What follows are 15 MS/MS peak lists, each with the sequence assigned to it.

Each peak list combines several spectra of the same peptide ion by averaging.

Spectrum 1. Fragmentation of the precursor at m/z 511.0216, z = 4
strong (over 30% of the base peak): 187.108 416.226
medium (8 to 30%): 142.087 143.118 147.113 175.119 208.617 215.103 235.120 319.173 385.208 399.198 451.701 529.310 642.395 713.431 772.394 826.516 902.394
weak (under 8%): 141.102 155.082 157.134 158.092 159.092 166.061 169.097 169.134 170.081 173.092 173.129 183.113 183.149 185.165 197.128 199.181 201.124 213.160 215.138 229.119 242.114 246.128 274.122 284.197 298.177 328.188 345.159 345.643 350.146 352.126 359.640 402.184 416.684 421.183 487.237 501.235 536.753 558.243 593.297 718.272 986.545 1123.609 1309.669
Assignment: DVLGIPHDAHC(cam)LALLPGSR - 0.99
Bonds covered: 14 of 18
Species: Escherichia coli
Order not shown by the fragments: D1-V2, P6-H7, D8-A9, G17-S18
Fragment matches: {"175.119": "y1", "319.173": "y3", "416.226": "y4", "208.617": "y4++", "529.310": "y5", "642.395": "y6", "713.431": "y7", "826.516": "y8", "986.545": "y9", "1123.609": "y10", "1309.669": "y12", "772.394": "y14++", "215.103": "b2", "328.188": "b3", "385.208": "b4", "158.092": "y1-NH3", "399.198": "y4-NH3", "187.108": "a2", "155.082": "int. PG", "185.165": "int. VL-CO", "213.160": "int. VL", "235.120": "int. PH", "242.114": "int. PGS", "246.128": "int. C(cam)L-CO", "274.122": "int. C(cam)L", "284.197": "int. LGI", "345.159": "int. C(cam)LA", "350.146": "int. PHD", "421.183": "int. PHDA", "558.243": "int. PHDAH", "718.272": "int. PHDAHC(cam)"}

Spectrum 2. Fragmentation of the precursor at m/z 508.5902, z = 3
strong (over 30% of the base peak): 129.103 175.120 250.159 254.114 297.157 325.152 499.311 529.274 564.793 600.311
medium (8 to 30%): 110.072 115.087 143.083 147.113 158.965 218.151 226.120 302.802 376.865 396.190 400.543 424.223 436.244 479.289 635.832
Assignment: E(pyro)AAAAAGEKEDAPRR - 0.99
Bonds covered: 7 of 14
Order not shown by the fragments: E1-A3, G7-E8, K9-D11, A12-R14
Fragment matches: {"175.120": "y1", "499.311": "y4", "250.159": "y4++", "436.244": "y7++", "529.274": "y9++", "564.793": "y10++", "600.311": "y11++", "635.832": "y12++", "424.223": "y12+++", "254.114": "b3", "325.152": "b4", "396.190": "b5", "226.120": "a3", "297.157": "a4", "115.087": "int. AA-CO", "143.083": "int. AA"}

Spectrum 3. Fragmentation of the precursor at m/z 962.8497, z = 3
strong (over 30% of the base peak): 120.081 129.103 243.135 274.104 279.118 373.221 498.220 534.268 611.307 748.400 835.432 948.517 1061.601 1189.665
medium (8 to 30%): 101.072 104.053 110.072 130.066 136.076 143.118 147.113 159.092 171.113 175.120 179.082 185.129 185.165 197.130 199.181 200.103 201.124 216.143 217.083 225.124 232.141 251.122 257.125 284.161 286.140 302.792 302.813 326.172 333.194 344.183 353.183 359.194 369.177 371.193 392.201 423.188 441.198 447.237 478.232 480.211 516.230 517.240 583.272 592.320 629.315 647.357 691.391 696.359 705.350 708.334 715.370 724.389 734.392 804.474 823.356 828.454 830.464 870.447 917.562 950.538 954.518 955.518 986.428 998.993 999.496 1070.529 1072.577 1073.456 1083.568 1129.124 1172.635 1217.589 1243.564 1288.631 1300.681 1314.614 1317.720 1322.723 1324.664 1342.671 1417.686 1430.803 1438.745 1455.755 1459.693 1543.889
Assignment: ELTDGLIEDDKLILQ(deam)QLISTISNWK - 0.98
Bonds covered: 16 of 24
Order not shown by the fragments: E1-L2, D4-G5, I7-L12, L14-Q15
Fragment matches: {"147.113": "y1", "333.194": "y2", "447.237": "y3", "534.268": "y4", "647.357": "y5", "748.400": "y6", "835.432": "y7", "948.517": "y8", "1061.601": "y9", "1189.665": "y10", "1322.723": "y23++", "243.135": "b2", "344.183": "b3", "516.230": "b5", "629.315": "b6", "1342.671": "b12", "1455.755": "b13", "129.103": "y1-H2O", "517.240": "y4-NH3", "1172.635": "y10-NH3", "1300.681": "y11-H2O", "225.124": "b2-H2O", "326.172": "b3-H2O", "441.198": "b4-H2O", "498.220": "b5-H2O", "611.307": "b6-H2O", "724.389": "b7-H2O", "1324.664": "b12-H2O", "1438.745": "b13-NH3", "143.118": "int. GL-CO", "171.113": "int. GL", "201.124": "int. IS", "217.083": "int. TD", "274.104": "int. TDG", "286.140": "int. DGL", "371.193": "int. LQ(deam)Q", "101.072": "Imm-Q", "159.092": "Imm-W"}

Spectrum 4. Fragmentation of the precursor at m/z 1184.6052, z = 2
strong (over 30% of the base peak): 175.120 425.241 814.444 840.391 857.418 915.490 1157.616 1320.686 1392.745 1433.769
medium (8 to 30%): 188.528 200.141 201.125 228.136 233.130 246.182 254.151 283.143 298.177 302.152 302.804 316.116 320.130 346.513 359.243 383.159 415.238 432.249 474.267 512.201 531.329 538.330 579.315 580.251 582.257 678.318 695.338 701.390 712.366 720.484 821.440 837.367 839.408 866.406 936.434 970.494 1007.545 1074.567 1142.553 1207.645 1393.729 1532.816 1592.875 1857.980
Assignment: E(pyro)NGVEPEVVLYLETPADAATLR - 0.90
Bonds covered: 9 of 21
Species: Escherichia coli
Order not shown by the fragments: E1-E5, P6-V8, L12-E13, P15-D17, A18-L21
Fragment matches: {"175.120": "y1", "531.329": "y5", "814.444": "y8", "915.490": "y9", "1157.616": "y11", "579.315": "y11++", "1320.686": "y12", "1433.769": "y13", "1532.816": "y14", "1857.980": "y17", "425.241": "int. PEVV", "538.330": "int. PEVVL", "701.390": "int. PEVVLY"}

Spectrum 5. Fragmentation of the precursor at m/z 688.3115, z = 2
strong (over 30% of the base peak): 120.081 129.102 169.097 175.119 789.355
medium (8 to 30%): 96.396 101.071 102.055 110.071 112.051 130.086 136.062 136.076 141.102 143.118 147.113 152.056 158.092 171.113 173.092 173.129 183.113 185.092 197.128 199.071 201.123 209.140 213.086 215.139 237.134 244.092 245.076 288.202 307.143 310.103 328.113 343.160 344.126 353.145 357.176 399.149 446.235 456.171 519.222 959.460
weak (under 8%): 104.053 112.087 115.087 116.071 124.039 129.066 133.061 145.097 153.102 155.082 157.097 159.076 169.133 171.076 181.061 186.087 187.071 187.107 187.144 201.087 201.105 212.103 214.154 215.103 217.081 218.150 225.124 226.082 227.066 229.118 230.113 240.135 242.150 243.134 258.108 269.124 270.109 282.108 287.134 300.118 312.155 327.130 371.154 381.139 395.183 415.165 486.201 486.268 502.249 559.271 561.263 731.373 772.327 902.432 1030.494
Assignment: EN(deam)TAGIPMDAAER - 0.99
Bonds covered: 8 of 12
Order not shown by the fragments: E1-N2, P7-M8, A10-E12
Fragment matches: {"175.119": "y1", "446.235": "y4", "561.263": "y5", "789.355": "y7", "395.183": "y7++", "902.432": "y8", "959.460": "y9", "1030.494": "y10", "245.076": "b2", "158.092": "y1-NH3", "287.134": "y2-NH3", "772.327": "y7-NH3", "227.066": "b2-H2O", "328.113": "b3-H2O", "399.149": "b4-H2O", "456.171": "b5-H2O", "102.055": "a1", "217.081": "a2", "212.103": "int. TAG-H2O", "230.113": "int. TAG", "242.150": "int. AGI", "258.108": "int. DAA", "344.126": "int. PMD", "415.165": "int. PMDA", "486.201": "int. PMDAA", "104.053": "Imm-M", "112.087": "Imm-R-NH3"}

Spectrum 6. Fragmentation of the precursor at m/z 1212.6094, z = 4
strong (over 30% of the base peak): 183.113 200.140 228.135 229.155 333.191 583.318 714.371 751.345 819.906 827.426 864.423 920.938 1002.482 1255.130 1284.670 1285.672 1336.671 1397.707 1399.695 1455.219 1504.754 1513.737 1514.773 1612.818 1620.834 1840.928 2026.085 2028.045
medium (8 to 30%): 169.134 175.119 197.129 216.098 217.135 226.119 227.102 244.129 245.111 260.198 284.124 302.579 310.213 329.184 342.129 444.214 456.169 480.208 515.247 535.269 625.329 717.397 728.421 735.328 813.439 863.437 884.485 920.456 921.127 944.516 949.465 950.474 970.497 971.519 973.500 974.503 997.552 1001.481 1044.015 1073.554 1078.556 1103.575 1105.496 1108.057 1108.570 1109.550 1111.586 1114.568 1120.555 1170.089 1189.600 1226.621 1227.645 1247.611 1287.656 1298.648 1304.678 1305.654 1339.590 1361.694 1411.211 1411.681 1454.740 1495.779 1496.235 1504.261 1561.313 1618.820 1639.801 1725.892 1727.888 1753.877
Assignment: DQLLEN(deam)LQEGMEVKGIVKN(deam)LTDYGAFVDLGGVDGLLHITDMAWK - 0.90
Bonds covered: 20 of 43
Species: Escherichia coli
Order not shown by the fragments: D1-L7, Q8-V17, L20-D22, G24-A25, G30-V32, T39-D40, M41-A42, W43-K44
Fragment matches: {"333.191": "y2", "535.269": "y4", "751.345": "y6", "864.423": "y7", "1001.481": "y8", "1114.568": "y9", "1227.645": "y10", "1284.670": "y11", "1399.695": "y12", "1612.818": "y15", "1725.892": "y16", "863.437": "y16++", "1840.928": "y17", "920.938": "y17++", "970.497": "y18++", "1044.015": "y19++", "1108.057": "y21++", "1189.600": "y22++", "1411.681": "y26++", "827.426": "b7", "949.465": "b17++", "2026.085": "b18", "714.371": "b19+++", "921.127": "b25+++", "1454.740": "b26++", "1504.261": "b27++", "1226.621": "b22-H2O++", "1336.671": "b24-H2O++", "216.098": "a2", "329.184": "a3", "228.135": "int. LGG", "1108.570": "y21++ M+1", "1285.672": "y11 M+1", "1455.219": "b26++ M+1", "1504.754": "b27++ M+1"}

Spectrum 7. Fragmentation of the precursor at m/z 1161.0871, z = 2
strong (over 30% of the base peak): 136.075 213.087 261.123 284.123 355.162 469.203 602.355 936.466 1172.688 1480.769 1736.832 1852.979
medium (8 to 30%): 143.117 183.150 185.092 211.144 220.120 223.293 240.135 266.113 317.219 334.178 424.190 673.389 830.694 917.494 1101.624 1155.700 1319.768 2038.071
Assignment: DPAANPYLC(cam)FAALLMAGLDGIK - 0.99
Bonds covered: 11 of 21
Species: Escherichia coli
Order not shown by the fragments: D1-P2, P6-C9, A12-L13, L14-M15, G17-D19, G20-K22
Fragment matches: {"317.219": "y3", "602.355": "y6", "673.389": "y7", "917.494": "y9", "1101.624": "y11", "1172.688": "y12", "1319.768": "y13", "1852.979": "y17", "2038.071": "y19", "213.087": "b2", "284.123": "b3", "355.162": "b4", "469.203": "b5", "266.113": "b3-H2O", "185.092": "a2", "240.135": "int. PAA", "261.123": "int. PY", "136.075": "Imm-Y"}

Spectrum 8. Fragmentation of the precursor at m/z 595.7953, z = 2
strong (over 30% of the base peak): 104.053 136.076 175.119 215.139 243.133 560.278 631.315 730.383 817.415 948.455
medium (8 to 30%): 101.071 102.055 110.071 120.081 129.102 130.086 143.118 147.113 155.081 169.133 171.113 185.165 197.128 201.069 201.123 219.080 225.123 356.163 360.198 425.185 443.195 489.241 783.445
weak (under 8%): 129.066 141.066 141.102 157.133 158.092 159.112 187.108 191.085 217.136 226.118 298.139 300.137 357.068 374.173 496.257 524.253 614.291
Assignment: ELMSVAAEGQR - 0.99
Bonds covered: 8 of 10
Species: Escherichia coli
Order not shown by the fragments: E1-L2, G9-Q10
Fragment matches: {"175.119": "y1", "360.198": "y3", "489.241": "y4", "730.383": "y7", "817.415": "y8", "948.455": "y9", "243.133": "b2", "374.173": "b3", "560.278": "b5", "631.315": "b6", "158.092": "y1-NH3", "614.291": "y6-NH3", "225.123": "b2-H2O", "356.163": "b3-H2O", "443.195": "b4-H2O", "102.055": "a1", "215.139": "a2", "143.118": "int. VA-CO", "159.112": "int. SV-CO", "171.113": "int. VA", "187.108": "int. SV", "191.085": "int. MS-CO", "201.069": "int. MS-H2O", "219.080": "int. MS", "101.071": "Imm-Q", "104.053": "Imm-M"}

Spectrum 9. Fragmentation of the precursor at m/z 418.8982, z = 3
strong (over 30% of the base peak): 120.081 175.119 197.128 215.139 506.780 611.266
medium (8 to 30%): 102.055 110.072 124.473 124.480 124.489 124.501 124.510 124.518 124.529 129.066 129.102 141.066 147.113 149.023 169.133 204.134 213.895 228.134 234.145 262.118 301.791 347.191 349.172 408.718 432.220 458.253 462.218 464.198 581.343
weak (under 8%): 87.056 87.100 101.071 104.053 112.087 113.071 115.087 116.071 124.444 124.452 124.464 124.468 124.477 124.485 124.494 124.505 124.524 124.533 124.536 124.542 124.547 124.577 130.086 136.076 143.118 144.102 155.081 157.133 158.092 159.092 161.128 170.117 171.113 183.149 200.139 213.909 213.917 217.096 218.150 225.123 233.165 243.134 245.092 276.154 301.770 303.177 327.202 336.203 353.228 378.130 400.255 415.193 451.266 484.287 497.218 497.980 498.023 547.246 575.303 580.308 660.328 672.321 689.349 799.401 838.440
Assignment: ELPVRLDQER - 0.99
Bonds covered: 7 of 9
Order not shown by the fragments: E1-L2, Q8-E9
Fragment matches: {"175.119": "y1", "432.220": "y3", "547.246": "y4", "660.328": "y5", "408.718": "y6++", "458.253": "y7++", "506.780": "y8++", "243.134": "b2", "158.092": "y1-NH3", "415.193": "y3-NH3", "799.401": "y6-NH3", "225.123": "b2-H2O", "102.055": "a1", "215.139": "a2", "353.228": "int. PVR", "484.287": "int. VRLD", "581.343": "int. PVRLD", "101.071": "Imm-Q", "112.087": "Imm-R-NH3"}

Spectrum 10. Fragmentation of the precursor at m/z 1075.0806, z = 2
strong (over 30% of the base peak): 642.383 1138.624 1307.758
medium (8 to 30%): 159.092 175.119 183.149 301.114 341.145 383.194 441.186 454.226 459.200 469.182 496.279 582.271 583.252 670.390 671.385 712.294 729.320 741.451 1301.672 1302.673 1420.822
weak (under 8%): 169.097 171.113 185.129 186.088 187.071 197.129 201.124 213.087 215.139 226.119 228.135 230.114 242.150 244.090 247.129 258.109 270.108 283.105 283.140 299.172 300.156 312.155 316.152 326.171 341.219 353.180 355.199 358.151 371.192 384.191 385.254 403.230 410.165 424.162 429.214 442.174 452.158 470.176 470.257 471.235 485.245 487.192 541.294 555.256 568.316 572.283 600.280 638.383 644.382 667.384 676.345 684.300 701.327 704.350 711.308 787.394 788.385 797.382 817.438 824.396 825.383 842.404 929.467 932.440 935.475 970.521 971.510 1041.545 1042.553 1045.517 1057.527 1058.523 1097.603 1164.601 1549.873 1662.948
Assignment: ENGWLEIPIDQLVPGDIIK - 0.99
Bonds covered: 9 of 18
Species: Escherichia coli
Order not shown by the fragments: E1-N2, P8-I9, D10-L12, P14-K19
Fragment matches: {"642.383": "y6", "741.451": "y7", "1097.603": "y10", "1307.758": "y12", "1420.822": "y13", "1549.873": "y14", "1662.948": "y15", "244.090": "b2", "301.114": "b3", "487.192": "b4", "600.280": "b5", "729.320": "b6", "842.404": "b7", "283.105": "b3-H2O", "469.182": "b4-H2O", "470.176": "b4-NH3", "582.271": "b5-H2O", "583.252": "b5-NH3", "711.308": "b6-H2O", "712.294": "b6-NH3", "824.396": "b7-H2O", "825.383": "b7-NH3", "459.200": "a4", "572.283": "a5", "701.327": "a6", "197.129": "int. VP", "242.150": "int. QL", "270.108": "int. PGD", "326.171": "int. PID", "341.219": "int. QLV", "358.151": "int. NGW", "383.194": "int. PGDI", "429.214": "int. WLE", "454.226": "int. PIDQ", "470.257": "int. IDQL", "471.235": "int. NGWL", "496.279": "int. PGDII", "159.092": "Imm-W", "384.191": "int. PGDI M+1"}

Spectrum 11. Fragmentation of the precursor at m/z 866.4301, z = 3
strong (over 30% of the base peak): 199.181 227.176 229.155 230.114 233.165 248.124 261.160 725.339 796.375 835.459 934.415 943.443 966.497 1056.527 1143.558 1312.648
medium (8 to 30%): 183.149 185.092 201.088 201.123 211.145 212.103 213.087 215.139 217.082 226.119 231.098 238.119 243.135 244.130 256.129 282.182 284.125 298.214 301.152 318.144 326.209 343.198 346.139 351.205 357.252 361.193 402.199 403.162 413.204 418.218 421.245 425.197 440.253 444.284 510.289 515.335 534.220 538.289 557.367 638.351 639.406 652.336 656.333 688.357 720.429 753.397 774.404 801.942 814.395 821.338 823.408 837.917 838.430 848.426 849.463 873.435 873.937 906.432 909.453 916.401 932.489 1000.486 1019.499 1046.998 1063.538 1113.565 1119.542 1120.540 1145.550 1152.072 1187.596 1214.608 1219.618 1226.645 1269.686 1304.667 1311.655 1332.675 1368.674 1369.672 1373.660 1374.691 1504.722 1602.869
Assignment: EQHDHIRKANGPSAIFAGSYGWR - 0.90
Bonds covered: 10 of 22
Order not shown by the fragments: Q2-N10, S13-A14, G18-Y20, W22-R23
Fragment matches: {"361.193": "y2", "418.218": "y3", "725.339": "y6", "796.375": "y7", "943.443": "y8", "1056.527": "y9", "1214.608": "y11", "1311.655": "y12", "656.333": "y12++", "1368.674": "y13", "823.408": "y22+++", "1000.486": "b19-NH3++", "230.114": "a2", "1312.648": "y12 M+1", "1369.672": "y13 M+1"}

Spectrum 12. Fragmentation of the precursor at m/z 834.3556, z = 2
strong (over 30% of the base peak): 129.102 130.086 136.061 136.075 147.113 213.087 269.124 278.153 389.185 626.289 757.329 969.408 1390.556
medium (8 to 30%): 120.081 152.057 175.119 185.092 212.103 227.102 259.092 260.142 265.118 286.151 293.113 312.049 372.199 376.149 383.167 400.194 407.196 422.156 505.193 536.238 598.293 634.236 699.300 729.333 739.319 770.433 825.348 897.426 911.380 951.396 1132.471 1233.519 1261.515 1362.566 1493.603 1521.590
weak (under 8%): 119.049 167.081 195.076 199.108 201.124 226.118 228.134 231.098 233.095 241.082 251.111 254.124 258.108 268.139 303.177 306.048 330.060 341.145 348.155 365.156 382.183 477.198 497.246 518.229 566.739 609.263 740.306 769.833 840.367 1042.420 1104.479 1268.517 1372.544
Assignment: ERNPEMPDYEEMK - 0.99
Bonds covered: 11 of 12
Species: Escherichia coli
Order not shown by the fragments: P7-D8
Fragment matches: {"147.113": "y1", "278.153": "y2", "407.196": "y3", "536.238": "y4", "699.300": "y5", "911.380": "y7", "1042.420": "y8", "1268.517": "y10", "769.833": "y12++", "286.151": "b2", "400.194": "b3", "497.246": "b4", "626.289": "b5", "757.329": "b6", "969.408": "b8", "1132.471": "b9", "566.739": "b9++", "1261.515": "b10", "1390.556": "b11", "1521.590": "b12", "129.102": "y1-H2O", "130.086": "y1-NH3", "260.142": "y2-H2O", "389.185": "y3-H2O", "518.229": "y4-H2O", "268.139": "b2-H2O", "269.124": "b2-NH3", "382.183": "b3-H2O", "383.167": "b3-NH3", "609.263": "b5-NH3", "739.319": "b6-H2O", "740.306": "b6-NH3", "951.396": "b8-H2O", "1372.544": "b11-H2O", "372.199": "a3", "598.293": "a5", "729.333": "a6", "1104.479": "a9", "1233.519": "a10", "1362.566": "a11", "1493.603": "a12", "825.348": "prec-H2O++", "185.092": "int. PD-CO", "199.108": "int. PE-CO", "212.103": "int. NP", "213.087": "int. PD", "227.102": "int. PE", "231.098": "int. EE-CO", "241.082": "int. EE-H2O", "259.092": "int. EE", "265.118": "int. YE-CO", "293.113": "int. YE", "341.145": "int. NPE", "376.149": "int. PDY", "422.156": "int. YEE", "505.193": "int. PDYE", "634.236": "int. PDYEE", "136.075": "Imm-Y"}

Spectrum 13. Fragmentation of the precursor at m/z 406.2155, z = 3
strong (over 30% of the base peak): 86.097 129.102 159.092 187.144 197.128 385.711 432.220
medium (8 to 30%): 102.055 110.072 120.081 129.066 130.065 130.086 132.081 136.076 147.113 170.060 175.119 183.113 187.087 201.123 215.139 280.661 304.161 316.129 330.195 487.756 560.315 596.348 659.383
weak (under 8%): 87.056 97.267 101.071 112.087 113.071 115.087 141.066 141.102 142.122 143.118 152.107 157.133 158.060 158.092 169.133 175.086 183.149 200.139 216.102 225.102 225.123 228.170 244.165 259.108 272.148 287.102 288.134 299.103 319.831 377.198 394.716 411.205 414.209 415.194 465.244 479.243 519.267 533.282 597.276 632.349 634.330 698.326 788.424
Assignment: ELWEVKQER - 0.99
Bonds covered: 7 of 8
Species: Escherichia coli
Order not shown by the fragments: E1-L2
Fragment matches: {"175.119": "y1", "304.161": "y2", "432.220": "y3", "560.315": "y4", "280.661": "y4++", "659.383": "y5", "330.195": "y5++", "788.424": "y6", "394.716": "y6++", "487.756": "y7++", "158.092": "y1-NH3", "414.209": "y3-H2O", "415.194": "y3-NH3", "272.148": "y4-NH3++", "385.711": "y6-H2O++", "479.243": "y7-NH3++", "225.123": "b2-H2O", "411.205": "b3-H2O", "102.055": "a1", "215.139": "a2", "228.170": "int. VK", "288.134": "int. WE-CO", "316.129": "int. WE", "86.097": "Imm-L/I", "101.071": "Imm-Q", "112.087": "Imm-R-NH3", "159.092": "Imm-W"}

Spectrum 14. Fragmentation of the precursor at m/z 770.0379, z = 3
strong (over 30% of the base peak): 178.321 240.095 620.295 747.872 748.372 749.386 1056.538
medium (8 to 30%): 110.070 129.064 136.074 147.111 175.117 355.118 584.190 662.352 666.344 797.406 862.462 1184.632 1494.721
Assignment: EQDGGDLVYFQGHISPGVYAR - 0.90
Bonds covered: 9 of 20
Species: Escherichia coli
Order not shown by the fragments: E1-L7, G12-H13, P16-A20
Fragment matches: {"175.117": "y1", "662.352": "y6", "749.386": "y7", "862.462": "y8", "1056.538": "y10", "1184.632": "y11", "666.344": "y12++", "1494.721": "y13", "747.872": "y13++", "797.406": "y14++", "240.095": "b2-H2O", "355.118": "b3-H2O", "584.190": "b6-H2O", "110.070": "Imm-H", "136.074": "Imm-Y", "748.372": "y13++ M+1"}

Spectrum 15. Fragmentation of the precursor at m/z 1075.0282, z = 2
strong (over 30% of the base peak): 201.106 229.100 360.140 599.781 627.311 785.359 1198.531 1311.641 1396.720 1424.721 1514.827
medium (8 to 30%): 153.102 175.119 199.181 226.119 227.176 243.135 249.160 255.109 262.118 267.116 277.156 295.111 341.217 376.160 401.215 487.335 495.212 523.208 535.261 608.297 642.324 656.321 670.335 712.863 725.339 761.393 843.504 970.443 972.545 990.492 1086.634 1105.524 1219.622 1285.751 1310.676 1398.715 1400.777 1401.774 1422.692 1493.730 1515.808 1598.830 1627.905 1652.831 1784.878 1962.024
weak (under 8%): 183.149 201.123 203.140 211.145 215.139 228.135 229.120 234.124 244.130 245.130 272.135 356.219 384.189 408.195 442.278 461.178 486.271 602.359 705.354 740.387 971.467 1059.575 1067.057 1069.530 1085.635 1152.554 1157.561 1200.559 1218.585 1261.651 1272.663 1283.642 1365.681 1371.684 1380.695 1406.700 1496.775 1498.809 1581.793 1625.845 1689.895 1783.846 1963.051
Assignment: DRPMAVN(deam)GQVEILPMMYLA - 0.99
Bonds covered: 12 of 18
Species: Escherichia coli
Order not shown by the fragments: D1-R2, P3-V6, G8-Q9, L18-A19
Fragment matches: {"203.140": "y2", "725.339": "y6", "272.135": "b2", "670.335": "b6", "785.359": "b7", "970.443": "b9", "535.261": "b10++", "599.781": "b11++", "1311.641": "b12", "656.321": "b12++", "1424.721": "b13", "712.863": "b13++", "761.393": "b14++", "1652.831": "b15", "1783.846": "b16", "255.109": "b2-NH3", "1406.700": "b13-H2O", "1283.642": "a12", "1396.720": "a13", "356.219": "int. EIL", "360.140": "int. PMM", "408.195": "int. MYL", "523.208": "int. PMMY"}

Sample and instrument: Taxonomy: Escherichia coli. Fragmentation | HCD.